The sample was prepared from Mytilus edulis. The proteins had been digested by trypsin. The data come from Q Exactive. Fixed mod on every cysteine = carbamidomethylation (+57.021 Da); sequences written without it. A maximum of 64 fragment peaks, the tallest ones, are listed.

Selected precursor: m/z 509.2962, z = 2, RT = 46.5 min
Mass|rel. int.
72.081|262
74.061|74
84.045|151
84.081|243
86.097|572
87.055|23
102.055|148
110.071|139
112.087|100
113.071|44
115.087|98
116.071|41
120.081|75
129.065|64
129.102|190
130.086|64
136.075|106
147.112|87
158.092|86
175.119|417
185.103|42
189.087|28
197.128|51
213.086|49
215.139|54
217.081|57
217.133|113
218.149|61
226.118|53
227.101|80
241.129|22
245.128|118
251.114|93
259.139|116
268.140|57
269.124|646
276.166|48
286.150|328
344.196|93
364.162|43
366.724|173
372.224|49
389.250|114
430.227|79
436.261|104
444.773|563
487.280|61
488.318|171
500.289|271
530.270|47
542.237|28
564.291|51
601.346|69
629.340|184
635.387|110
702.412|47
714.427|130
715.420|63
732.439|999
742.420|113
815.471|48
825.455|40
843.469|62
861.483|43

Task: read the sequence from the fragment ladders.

The precursor appears at m/z 509.2962 with charge 2+; its neutral mass is 1016.578 Da.

Reading from the C-terminal end, the y series starts at water plus a proton (19.018):
y1 175.119: +156.101 = R
y2 276.166: +101.047 = T
y3 389.250: +113.084 = L/I
y4 488.318: +99.068 = V
y5 635.387: +147.069 = F
y6 732.439: +97.052 = P
Difference between MH+ and the last y ion: 285.15 = a gap that could be E + R, or V + W

Stepping through the b ions from the N-terminus, beginning from a proton (1.007):
b2 286.150: +285.143 = a gap that could be E + R, or V + W
b4 530.270: +244.120 = a gap that could be F + P, or L/I + M
b5 629.340: +99.070 = V
b6 742.420: +113.080 = L/I
b7 843.469: +101.049 = T
The whole peptide (MH+ - H2O) lies 156.11 above the last b ion, matching R

Combined: [285.143 Da]PFVLTR. These steps give only the mass of each gap. Read L as L or I.

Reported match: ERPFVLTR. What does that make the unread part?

ER accounts for the 285.143 gap (calc. 285.144).
The peptide's calculated mass is 1016.577 Da.

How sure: 0.99
Explained peaks:
y6 732.439
b2-NH3 269.124
immonium L/I 86.097
y7++ 444.773
y1 175.119
b2 286.150
precursor-H2O++ 500.289
immonium V 72.081
b5 629.340
y6++ 366.724
y4 488.318
immonium E-H2O 84.045
a1 102.055
y6-H2O 714.427
internal PF 245.128
y2-NH3 259.139
y3 389.250
b6 742.420
internal PF-CO 217.133
y5 635.387
y7-NH3++ 436.261
immonium R-NH3 112.087
internal PFV 344.196
y1-NH3 158.092
immonium F 120.081
immonium T 74.061
a5 601.346
b7 843.469
b2-H2O 268.140
internal LT 215.139
internal LT-H2O 197.128
y3-NH3 372.224
y2 276.166
a7 815.471
b4 530.270
b7-H2O 825.455